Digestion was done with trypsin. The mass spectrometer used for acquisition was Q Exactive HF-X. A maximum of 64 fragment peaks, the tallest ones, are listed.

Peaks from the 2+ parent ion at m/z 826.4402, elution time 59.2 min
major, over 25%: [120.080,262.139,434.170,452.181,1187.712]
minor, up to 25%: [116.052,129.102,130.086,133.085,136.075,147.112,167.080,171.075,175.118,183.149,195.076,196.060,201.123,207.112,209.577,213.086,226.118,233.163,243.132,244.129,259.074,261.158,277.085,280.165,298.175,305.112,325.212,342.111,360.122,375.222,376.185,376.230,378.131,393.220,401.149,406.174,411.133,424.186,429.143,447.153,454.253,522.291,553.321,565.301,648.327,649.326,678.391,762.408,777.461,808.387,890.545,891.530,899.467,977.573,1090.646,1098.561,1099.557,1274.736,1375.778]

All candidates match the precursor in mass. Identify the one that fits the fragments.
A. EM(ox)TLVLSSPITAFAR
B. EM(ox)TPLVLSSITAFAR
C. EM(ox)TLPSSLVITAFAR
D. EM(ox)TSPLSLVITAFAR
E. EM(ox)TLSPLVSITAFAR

Choose D, EM(ox)TSPLSLVITAFAR.

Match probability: 0.99
Matched peaks:
120.080  Imm-F
1187.712  y11
977.573  y9
259.074  b2-H2O
777.461  y7
890.545  y8
678.391  y6
277.085  b2
1375.778  y13
175.118  y1
360.122  b3-H2O
1274.736  y12
447.153  b4-H2O
565.301  y5
213.086  b2-CH4SO
1090.646  y10
378.131  b3
298.175  int(SPL)
280.165  int(SPL-H2O)
201.123  int(LS)
393.220  y3